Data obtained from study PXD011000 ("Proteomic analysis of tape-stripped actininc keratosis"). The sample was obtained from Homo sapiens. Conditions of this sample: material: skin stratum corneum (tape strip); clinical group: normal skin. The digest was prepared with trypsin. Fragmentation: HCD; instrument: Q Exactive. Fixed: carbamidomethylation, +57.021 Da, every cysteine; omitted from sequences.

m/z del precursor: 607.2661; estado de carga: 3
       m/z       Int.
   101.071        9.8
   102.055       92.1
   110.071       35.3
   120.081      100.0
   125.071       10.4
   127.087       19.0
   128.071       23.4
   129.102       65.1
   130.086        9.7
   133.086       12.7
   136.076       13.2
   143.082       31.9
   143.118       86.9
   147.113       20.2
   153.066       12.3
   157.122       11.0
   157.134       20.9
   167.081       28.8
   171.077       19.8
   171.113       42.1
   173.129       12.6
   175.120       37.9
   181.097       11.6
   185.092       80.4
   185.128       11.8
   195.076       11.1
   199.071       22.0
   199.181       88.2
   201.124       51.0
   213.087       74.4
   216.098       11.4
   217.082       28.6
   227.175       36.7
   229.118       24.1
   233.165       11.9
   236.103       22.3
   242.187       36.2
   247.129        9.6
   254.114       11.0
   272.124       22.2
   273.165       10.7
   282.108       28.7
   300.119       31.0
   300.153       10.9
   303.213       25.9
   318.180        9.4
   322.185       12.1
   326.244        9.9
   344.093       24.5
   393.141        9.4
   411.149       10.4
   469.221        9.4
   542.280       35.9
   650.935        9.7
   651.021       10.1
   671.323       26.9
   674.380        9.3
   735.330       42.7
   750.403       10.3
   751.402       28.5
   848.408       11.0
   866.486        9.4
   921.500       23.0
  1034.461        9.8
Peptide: (+26)-EGSEEDLDALEHM(ox)FR
Reliability: fairly high, 85%
Other candidates: something unlisted - very low, 15%
Mods: an acetaldehyde adduct on the N-terminus and oxidation on M13; Monoisotopic mass: 1818.7730 Da; Precursor error: +1.9 ppm; Backbone bonds with an ion: 8 of 14; Protein match: Caspase-14 (CASP14, P31944); Residues: 30-44; Measured neutral mass: 1818.776 Da; Order not shown by the fragments: E1-G2, E4-L7, D8-A9, E11-H12
What each peak is: 102.055 (E immonium); 110.071 (H immonium); 120.081 (F immonium); 128.071 (a1); 175.120 (y1); 185.092 (a2); 195.076 (b2-H2O); 213.087 (b2); 272.124 (a3); 282.108 (b3-H2O); 300.119 (b3); 300.153 (internal LDA); 322.185 (y2); 411.149 (b4-H2O); 469.221 (y3); 542.280 (y4-CH4SO); 671.323 (y5-CH4SO); 735.330 (y5); 848.408 (y6); 1034.461 (y8)